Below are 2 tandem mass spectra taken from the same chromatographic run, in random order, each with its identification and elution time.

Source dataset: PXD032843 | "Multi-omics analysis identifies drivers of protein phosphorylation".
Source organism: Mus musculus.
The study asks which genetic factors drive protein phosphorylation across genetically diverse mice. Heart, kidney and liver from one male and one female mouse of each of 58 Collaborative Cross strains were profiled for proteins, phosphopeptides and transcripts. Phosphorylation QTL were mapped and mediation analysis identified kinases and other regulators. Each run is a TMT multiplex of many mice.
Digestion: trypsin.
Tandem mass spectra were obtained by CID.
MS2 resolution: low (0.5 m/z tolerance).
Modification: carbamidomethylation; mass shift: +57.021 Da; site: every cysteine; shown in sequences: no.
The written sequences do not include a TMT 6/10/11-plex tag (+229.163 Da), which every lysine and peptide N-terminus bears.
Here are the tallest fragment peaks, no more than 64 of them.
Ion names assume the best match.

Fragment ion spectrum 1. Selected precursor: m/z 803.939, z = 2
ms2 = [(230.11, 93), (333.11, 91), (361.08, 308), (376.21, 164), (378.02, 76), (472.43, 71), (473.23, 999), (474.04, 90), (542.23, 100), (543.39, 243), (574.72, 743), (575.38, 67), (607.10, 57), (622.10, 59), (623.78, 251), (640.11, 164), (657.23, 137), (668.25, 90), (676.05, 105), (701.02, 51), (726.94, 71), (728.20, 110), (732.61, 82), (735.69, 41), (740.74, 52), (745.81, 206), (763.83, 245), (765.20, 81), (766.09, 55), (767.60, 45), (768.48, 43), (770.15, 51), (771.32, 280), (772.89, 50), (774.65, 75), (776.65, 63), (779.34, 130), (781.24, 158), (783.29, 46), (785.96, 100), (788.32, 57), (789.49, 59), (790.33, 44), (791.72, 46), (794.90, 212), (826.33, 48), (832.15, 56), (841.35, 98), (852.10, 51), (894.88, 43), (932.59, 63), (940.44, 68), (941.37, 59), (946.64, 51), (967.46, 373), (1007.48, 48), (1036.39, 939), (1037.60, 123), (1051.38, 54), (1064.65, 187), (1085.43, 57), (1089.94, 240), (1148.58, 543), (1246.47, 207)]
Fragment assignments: 333.11 a_1+, 361.08 b_1+, 376.21 y_1+, 473.23 y_2+, 474.04 y_2+ M+1, 542.23 y_3-H3PO4+, 574.72 y_9-H3PO4++, 623.78 y_9++, 640.11 y_3+, 657.23 y_4-H3PO4+, 668.25 b_4+, 728.20 y_5-H3PO4+, 781.24 b_5+, 794.90 precursor-H2O++, 826.33 y_5+, 841.35 y_6-H3PO4+, 967.46 b_7+, 1036.39 b_8-H3PO4+, 1051.38 y_8-H3PO4+, 1148.58 y_9-H3PO4+, 1246.47 y_9+
Candidate: MPPLIADS(ph)PK (high)
Eluted at 110.5 min

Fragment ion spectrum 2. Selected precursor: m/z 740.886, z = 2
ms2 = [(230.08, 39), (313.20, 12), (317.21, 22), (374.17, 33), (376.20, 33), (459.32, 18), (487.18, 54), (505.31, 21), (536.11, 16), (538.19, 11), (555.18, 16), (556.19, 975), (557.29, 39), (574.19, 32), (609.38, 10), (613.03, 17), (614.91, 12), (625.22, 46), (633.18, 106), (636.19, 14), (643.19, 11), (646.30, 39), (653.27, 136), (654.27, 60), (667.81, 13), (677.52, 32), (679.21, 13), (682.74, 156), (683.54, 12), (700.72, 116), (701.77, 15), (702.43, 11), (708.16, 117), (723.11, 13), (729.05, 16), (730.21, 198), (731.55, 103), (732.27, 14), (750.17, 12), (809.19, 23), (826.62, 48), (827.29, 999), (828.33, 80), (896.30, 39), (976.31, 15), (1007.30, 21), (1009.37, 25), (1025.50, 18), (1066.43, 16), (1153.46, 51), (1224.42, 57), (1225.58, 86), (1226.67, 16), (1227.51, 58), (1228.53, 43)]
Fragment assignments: 317.21 b_1+, 374.17 b_2+, 376.20 y_1+, 487.18 b_3+, 505.31 y_7-H3PO4++, 556.19 b_4-H3PO4+, 557.29 b_4-H3PO4+ M+1, 633.18 y_3+, 653.27 b_5-H3PO4+, 730.21 y_4+, 731.55 precursor-H2O++, 827.29 y_5+, 828.33 y_5+ M+1, 896.30 y_6-H3PO4+, 1007.30 b_8-H3PO4+, 1009.37 y_7-H3PO4+, 1066.43 y_8-H3PO4+
Candidate: SGLS(ph)PPPCK (high)
Eluted at 43.8 min